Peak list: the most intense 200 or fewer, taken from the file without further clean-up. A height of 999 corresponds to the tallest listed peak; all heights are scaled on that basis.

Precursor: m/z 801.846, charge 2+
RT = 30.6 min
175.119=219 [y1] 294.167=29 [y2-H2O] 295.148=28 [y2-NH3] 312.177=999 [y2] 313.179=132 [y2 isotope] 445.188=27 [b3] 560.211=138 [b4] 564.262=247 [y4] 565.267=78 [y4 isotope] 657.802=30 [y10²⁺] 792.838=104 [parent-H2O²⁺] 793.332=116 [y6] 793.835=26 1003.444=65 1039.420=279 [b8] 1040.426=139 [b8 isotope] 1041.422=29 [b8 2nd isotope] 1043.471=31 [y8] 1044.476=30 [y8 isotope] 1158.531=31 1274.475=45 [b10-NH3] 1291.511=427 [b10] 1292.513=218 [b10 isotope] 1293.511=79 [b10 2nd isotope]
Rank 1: (+42.01)-MDRDHINDHDHR
Certainty: near certain, 99%
Could also be: none found
Molecular formula: C63H95N25O23S | Monoisotopic mass: 1601.6753 Da | Cleavages seen: 7 of 11 | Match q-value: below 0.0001 | Source protein: Protein SNA3 (SNA3, P14359) | Location: 1-12 | Neutral mass: 1601.677 Da

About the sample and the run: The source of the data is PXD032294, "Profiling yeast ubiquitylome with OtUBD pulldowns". Organism: Saccharomyces cerevisiae. Sample details: material: whole cell lysate, affinity pulldown eluate; medium: YPD; time: mid-exponential phase. Digestion: trypsin. The data come from Q Exactive.